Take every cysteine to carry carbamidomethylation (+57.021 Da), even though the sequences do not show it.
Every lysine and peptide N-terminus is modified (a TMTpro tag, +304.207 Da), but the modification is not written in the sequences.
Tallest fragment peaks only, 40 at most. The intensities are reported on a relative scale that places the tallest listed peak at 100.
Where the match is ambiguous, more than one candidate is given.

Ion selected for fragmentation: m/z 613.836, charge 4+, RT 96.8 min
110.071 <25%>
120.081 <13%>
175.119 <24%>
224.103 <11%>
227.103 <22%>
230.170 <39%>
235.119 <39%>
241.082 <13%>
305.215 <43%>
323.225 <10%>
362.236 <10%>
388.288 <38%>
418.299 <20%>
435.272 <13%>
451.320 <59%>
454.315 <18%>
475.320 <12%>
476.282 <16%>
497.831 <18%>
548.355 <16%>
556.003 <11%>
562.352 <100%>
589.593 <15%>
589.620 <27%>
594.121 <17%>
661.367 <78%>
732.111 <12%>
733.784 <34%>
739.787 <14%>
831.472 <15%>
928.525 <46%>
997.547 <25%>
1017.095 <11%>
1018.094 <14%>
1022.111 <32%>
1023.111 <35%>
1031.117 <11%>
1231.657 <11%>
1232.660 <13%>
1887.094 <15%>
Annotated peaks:
m/z 175.119: y1 +R
m/z 435.272: y3 +IF
m/z 661.367: y5 +PE
m/z 831.472: y7 +GI
m/z 928.525: y8 +P
m/z 362.236: b1 +G
m/z 475.320: b2 +I
m/z 454.315: b3++ +K
m/z 497.831: b4++ +S
m/z 562.352: b5++ +E
m/z 997.547: y9-H3PO4
m/z 1231.657: y11-H3PO4
m/z 1017.095: b14-H3PO4++
m/z 227.103: int(EP)
m/z 235.119: int(PH)
m/z 110.071: immonium H
m/z 120.081: immonium F
m/z 305.215: whole tag
m/z 1232.660: y11-H3PO4 13C
Possible sequences:
- GIKSEPHS[+79.9663]PGIPEIFR: 0.99
Calculated mass: 2451.3172 Da
Matched intensity: 54%
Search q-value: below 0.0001
Protein match: Zinc finger protein 280C (ZNF280C, Q8ND82)
Order taken from the database: P6-S8, G10-I11, P12-E13, I14-F15

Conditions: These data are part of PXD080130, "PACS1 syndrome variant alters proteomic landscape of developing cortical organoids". Origin (species): Homo sapiens. Organoids were sonicated and digested with trypsin on S-Traps, then labelled in five TMTpro 16-plexes with a pooled reference channel. Peptides were split for high-pH reverse-phase fractionation (8 fractions) and Fe-NTA phosphopeptide enrichment (5 fractions), then analysed on an Orbitrap Fusion Lumos. Sample details: material: cortical organoids. The protein sample was treated with trypsin for digestion. Spectra from Orbitrap Fusion Lumos, fragmentation method HCD.